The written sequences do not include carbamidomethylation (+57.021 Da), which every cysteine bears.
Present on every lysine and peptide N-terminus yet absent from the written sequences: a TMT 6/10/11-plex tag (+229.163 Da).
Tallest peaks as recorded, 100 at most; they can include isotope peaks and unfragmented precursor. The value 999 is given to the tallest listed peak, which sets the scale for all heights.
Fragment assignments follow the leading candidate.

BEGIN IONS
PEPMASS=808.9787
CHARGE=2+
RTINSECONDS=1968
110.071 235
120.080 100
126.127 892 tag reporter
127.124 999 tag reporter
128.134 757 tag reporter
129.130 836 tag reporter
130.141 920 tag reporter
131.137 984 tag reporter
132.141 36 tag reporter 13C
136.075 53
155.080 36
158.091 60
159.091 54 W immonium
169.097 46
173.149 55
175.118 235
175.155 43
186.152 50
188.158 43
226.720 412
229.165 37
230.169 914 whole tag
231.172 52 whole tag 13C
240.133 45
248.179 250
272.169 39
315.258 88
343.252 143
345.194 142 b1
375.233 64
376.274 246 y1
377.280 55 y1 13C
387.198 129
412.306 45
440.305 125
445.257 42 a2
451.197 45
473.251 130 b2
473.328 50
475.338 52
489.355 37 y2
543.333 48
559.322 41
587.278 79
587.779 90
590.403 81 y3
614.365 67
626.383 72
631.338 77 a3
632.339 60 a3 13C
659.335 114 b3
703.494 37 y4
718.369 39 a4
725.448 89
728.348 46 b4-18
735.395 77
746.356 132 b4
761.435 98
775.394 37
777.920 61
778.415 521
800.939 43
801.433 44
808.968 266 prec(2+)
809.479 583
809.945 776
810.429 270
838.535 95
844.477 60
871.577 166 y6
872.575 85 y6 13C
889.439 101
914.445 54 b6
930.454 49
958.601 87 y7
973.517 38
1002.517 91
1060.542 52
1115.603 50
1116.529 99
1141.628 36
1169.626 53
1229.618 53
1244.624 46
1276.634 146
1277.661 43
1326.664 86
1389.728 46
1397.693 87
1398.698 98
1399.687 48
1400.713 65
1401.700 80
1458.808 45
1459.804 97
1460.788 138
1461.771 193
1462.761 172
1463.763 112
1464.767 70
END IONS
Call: DQWSPALTLK
ID confidence: 0.90
Other possibilities: nothing close
PTMs: only the fixed ones
Chemical formula: C69[13C]8H123N15[15N]2O20
Monoisotopic mass: 1615.9339 Da
Error: +5.5 ppm
Share of listed intensity explained: 52%
Backbone bonds with an ion: 8 of 9
Taxon: Arabidopsis thaliana
Precursor neutral mass: 1615.943 Da

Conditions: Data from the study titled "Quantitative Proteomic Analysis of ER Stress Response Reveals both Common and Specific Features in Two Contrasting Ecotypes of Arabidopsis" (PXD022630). The sample was sourced from Arabidopsis thaliana. Sample conditions: material: whole seedlings. Digestion was done with trypsin. Fragment spectra were generated by HCD and measured on Q Exactive.